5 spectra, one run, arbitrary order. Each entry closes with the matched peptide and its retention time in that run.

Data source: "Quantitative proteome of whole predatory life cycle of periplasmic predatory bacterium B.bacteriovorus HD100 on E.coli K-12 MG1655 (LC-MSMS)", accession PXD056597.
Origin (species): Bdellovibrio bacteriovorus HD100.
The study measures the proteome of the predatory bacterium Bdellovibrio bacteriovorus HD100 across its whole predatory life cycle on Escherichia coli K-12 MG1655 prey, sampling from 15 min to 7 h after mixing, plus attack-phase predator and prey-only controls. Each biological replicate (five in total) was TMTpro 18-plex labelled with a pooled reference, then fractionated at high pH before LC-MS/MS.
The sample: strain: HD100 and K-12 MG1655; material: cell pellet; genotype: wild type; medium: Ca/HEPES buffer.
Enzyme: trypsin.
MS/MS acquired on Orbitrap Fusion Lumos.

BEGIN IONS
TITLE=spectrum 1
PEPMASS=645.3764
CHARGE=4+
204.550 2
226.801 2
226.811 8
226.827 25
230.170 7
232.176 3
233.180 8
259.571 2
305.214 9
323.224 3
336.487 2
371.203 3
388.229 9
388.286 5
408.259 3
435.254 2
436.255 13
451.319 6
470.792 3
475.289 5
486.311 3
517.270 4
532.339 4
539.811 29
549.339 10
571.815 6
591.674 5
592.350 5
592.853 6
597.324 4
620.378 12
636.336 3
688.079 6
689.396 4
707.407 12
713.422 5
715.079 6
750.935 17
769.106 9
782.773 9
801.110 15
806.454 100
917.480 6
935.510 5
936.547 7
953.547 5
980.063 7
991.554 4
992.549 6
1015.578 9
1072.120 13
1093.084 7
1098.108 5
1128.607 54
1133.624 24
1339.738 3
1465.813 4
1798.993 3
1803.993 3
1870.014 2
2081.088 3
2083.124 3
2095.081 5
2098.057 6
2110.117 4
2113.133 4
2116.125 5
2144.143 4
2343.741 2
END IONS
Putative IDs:
#1 [TMTpro]-MLASVFK[TMTpro]DEK[TMTpro]ENVR	almost certain
Explained peaks: 806.454 [b9-H2O^2], 539.811 [y6^2], 750.935 [b8^2], 436.255 [b1], 1072.120 [y13^2], 707.407 [b4], 620.378 [b3], 549.339 [b2], 769.106 [b12^3], 1015.578 [y12^2], 305.214 [whole tag], 388.229 [y3], 980.063 [y11^2], 936.547 [y10^2], 688.079 [b10^3], 715.079 [y13^3], 591.674 [y9^3], 475.289 [y5^2], 953.547 [b6], 597.324 [y7^2], 689.396 [b4-H2O], 517.270 [y4], 371.203 [y3-NH3], 408.259 [a1]
Recorded at 72.4 min

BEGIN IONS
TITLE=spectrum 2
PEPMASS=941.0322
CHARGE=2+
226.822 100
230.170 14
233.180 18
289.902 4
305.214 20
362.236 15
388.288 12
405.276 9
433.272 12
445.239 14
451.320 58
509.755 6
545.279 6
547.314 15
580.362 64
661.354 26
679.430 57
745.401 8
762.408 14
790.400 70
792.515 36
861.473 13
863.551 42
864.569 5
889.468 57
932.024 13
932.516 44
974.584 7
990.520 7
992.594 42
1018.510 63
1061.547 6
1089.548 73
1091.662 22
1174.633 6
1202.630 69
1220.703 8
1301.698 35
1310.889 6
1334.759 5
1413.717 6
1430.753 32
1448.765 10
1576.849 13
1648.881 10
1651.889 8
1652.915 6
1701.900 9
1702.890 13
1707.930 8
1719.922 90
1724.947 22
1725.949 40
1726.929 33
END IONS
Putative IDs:
#1 [TMTpro]-GANNEVEALVEK[TMTpro]	almost certain
Explained peaks: 1089.548 [b8], 790.400 [b5], 1202.630 [b9], 580.362 [y2], 1018.510 [b7], 451.320 [y1], 679.430 [y3], 889.468 [b6], 932.516 [precursor-NH3^2], 992.594 [y6], 863.551 [y5], 792.515 [y4], 1301.698 [b10], 1430.753 [b11], 661.354 [b4], 1091.662 [y7], 305.214 [whole tag], 547.314 [b3], 362.236 [b1], 762.408 [a5], 932.024 [precursor-H2O^2], 861.473 [a6], 433.272 [b2], 405.276 [a2], 1220.703 [y8], 974.584 [y6-H2O], 990.520 [a7], 1174.633 [a9], 1413.717 [b11-NH3], 1061.547 [a8]
Recorded at 67.2 min

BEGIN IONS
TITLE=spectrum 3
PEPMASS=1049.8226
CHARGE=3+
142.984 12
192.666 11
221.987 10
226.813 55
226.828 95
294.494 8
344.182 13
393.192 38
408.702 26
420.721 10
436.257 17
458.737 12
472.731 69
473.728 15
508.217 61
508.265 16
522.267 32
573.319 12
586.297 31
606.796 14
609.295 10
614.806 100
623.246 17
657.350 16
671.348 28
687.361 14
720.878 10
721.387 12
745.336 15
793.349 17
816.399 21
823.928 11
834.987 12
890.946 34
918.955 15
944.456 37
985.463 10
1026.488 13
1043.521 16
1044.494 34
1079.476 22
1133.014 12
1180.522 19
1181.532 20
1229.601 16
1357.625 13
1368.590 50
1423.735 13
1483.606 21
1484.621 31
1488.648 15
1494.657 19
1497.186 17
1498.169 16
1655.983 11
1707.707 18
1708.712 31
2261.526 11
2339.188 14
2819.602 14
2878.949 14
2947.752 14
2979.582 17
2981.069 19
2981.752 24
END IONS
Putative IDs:
#1 [TMTpro]-MHNEQVQGLVSHDGMTGTQAVDDMSR	almost certain
Explained peaks: 614.806 [b8^2], 472.731 [b5^2], 508.217 [y4], 1368.590 [y13], 393.192 [y3], 944.456 [b5], 522.267 [b6^2], 1708.712 [y16 13C], 586.297 [b7^2], 1484.621 [y14 13C], 671.348 [b9^2], 408.702 [b4^2], 1079.476 [y10], 1483.606 [y14], 816.399 [b4], 1181.532 [y11 13C], 1180.522 [y11], 1707.707 [y16], 436.257 [b1], 623.246 [y5], 793.349 [y7], 1043.521 [b6], 918.955 [b14^2], 687.361 [b3], 1423.735 [b10-NH3], 344.182 [b3^2], 1026.488 [b6-NH3], 573.319 [b2], 823.928 [b12-H2O^2], 720.878 [b10^2]
Recorded at 56.5 min

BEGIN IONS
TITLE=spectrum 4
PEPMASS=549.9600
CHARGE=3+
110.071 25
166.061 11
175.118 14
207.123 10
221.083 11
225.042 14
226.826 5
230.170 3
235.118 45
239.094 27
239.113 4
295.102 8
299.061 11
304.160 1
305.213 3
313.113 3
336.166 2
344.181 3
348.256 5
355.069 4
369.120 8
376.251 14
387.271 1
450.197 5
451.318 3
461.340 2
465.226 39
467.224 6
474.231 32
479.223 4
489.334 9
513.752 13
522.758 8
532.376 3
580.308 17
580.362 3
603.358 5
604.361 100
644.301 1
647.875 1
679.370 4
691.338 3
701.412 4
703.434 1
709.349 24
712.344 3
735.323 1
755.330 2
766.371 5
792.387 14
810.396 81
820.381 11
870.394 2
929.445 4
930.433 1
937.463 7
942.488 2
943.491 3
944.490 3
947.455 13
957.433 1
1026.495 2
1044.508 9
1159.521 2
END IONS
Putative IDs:
#1 [TMTpro]-ALDPHTELYER	almost certain
Explained peaks: 604.361 [b3], 810.396 [y6], 235.118 [internal PH], 465.226 [y7-H2O^2], 474.231 [y7^2], 110.071 [imm. H], 709.349 [y5], 580.308 [y4], 376.251 [b1], 792.387 [y6-H2O], 175.118 [y1], 513.752 [y8-H2O^2], 947.455 [y7], 207.123 [internal PH-CO], 1044.508 [y8], 489.334 [b2], 522.758 [y8^2], 467.224 [y3], 348.256 [a1], 450.197 [y3-NH3], 239.113 [internal HT], 929.445 [y7-H2O], 701.412 [b4], 344.181 [internal TEL], 691.338 [y5-H2O], 305.213 [whole tag], 461.340 [a2], 336.166 [internal PHT], 1026.495 [y8-H2O], 304.160 [y2], 930.433 [y7-NH3]
Recorded at 51.3 min

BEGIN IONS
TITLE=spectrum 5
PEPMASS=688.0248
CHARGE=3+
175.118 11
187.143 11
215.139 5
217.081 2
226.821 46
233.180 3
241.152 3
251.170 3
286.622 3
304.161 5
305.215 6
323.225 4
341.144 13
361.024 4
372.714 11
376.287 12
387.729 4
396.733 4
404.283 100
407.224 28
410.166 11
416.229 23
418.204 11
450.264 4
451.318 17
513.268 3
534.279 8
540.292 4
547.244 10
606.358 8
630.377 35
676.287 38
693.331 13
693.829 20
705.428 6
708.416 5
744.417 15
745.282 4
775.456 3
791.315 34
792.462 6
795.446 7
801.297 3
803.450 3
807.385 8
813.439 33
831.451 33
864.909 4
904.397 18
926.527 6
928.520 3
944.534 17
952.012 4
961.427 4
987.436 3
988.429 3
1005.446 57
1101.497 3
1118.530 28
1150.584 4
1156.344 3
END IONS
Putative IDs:
#1 [TMTpro]-VPENSLITLDEENER	almost certain
Explained peaks: 404.283 [b1], 1005.446 [y8], 676.287 [y5], 630.377 [b3], 791.315 [y6], 813.439 [b5-H2O], 831.451 [b5], 1118.530 [y9], 904.397 [y7], 944.534 [b6], 744.417 [b4], 341.144 [internal PEN], 376.287 [a1], 175.118 [y1], 418.204 [y3], 187.143 [internal IT-CO], 547.244 [y4], 305.215 [whole tag], 926.527 [b6-H2O], 215.139 [internal IT], 304.161 [y2], 988.429 [y8-NH3], 987.436 [y8-H2O], 1101.497 [y9-NH3]
Recorded at 68.4 min